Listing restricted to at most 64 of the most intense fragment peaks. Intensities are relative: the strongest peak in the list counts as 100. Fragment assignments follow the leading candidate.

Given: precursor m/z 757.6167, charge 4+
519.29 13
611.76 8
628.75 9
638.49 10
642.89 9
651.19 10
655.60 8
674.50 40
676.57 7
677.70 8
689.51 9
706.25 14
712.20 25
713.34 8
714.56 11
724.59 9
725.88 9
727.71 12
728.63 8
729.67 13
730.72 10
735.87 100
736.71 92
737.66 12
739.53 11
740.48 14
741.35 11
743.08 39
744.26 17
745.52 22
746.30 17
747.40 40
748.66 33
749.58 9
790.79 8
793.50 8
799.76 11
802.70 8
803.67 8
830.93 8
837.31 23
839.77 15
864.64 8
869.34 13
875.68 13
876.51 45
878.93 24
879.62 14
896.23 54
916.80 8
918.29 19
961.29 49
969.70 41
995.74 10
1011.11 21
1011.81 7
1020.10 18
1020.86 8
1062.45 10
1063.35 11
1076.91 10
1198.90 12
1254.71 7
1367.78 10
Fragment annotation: y4 at 519.29, y6 at 747.40, y7 at 876.51, b15²⁺ at 839.77, b16²⁺ at 896.23, b17²⁺ at 969.70, b18²⁺ at 1020.10, b19²⁺ at 1076.91, b21²⁺ at 1198.90, b22³⁺ at 837.31, b23³⁺ at 875.68, b18-H2O²⁺ at 1011.11, b24-H2O²⁺ at 1367.78
Plausible peptides:
1. QNGERDFVFNRGADALFTLEDIDQEK	0.99
Modified residues: none
Chemical formula: C131H199N37O46
Monoisotopic mass: 3026.4370 Da
Precursor error: +0.2 ppm
Matched intensity: 27%
Cleavages seen: 9 of 25
From protein: Uncharacterized sugar kinase YdjE (ydjE, O34768)
Position in protein: 99-124
Taxon: Bacillus subtilis
Measured neutral mass: 3026.438 Da
Residues whose order the peaks leave open: Q1-A15, Q24-K26

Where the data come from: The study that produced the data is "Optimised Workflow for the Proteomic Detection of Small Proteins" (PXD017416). Taxon: Bacillus subtilis subsp. subtilis str. 168. Sample conditions: strain: 168 trp+; material: cells; extract: Lys-C digest; method: LTQ Orbitrap Elite, CID. Fragmentation was done with CID. Fragment masses are of low resolution, good to about 0.5 m/z.